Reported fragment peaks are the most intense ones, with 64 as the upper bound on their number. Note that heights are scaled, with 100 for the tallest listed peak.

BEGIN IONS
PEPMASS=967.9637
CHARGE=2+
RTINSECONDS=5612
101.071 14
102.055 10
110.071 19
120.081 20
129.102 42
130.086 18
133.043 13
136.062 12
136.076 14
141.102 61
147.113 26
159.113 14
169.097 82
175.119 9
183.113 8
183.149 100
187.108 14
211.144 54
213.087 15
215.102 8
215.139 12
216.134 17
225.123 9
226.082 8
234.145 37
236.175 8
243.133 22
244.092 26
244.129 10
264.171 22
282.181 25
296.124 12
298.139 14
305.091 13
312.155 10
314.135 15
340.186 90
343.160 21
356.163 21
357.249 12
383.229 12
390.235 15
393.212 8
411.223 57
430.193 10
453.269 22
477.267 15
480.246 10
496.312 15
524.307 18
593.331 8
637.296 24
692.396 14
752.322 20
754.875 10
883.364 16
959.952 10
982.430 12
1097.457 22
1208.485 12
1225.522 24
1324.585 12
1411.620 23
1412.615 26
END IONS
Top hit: APIELSVQDVMDC(+57.02)SGVSK (confidence 99%)
Modifications: carbamidomethylation on C13
Error: +0.2 ppm
Matched intensity: 83%
Cleavages seen: 15 of 17
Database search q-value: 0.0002
Fragment matches:
y1 147.113
y2 234.145
y4 390.235
y5 477.267
y6 637.296
y7 752.322
y8 883.364
y9 982.430
y10 1097.457
y11 1225.522
y12 1324.585
y13 1411.620
b2 169.097
b3 282.181
b4 411.223
b5 524.307
y1-H2O 129.102
y1-NH3 130.086
y2-H2O 216.134
y11-NH3 1208.485
b3-H2O 264.171
b4-H2O 393.212
b6-H2O 593.331
b7-H2O 692.396
a2 141.102
a4 383.229
a5 496.312
internal SV-CO 159.113
internal PI-CO 183.149
internal SV 187.108
internal PI 211.144
internal DV 215.102
internal IE-CO 215.139
internal IE-H2O 225.123
internal IE 243.133
internal QD 244.092
internal SGV 244.129
internal C(+57.02)SG 305.091
internal PIE 340.186
internal VQD 343.160
internal SVQD 430.193
internal PIEL 453.269
imm(Q) 101.071
imm(E) 102.055
imm(C(cam)) 133.043
y13 isotope 1412.615

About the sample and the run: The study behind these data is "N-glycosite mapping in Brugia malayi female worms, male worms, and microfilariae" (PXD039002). The sample material stems from Brugia malayi. The sample: material: microfilariae; time: microfilariae; treatment: PNGase F deglycosylation in 18O water; extract: total tryptic peptides (no enrichment). The protease here was trypsin. Instrument: Q Exactive, HCD.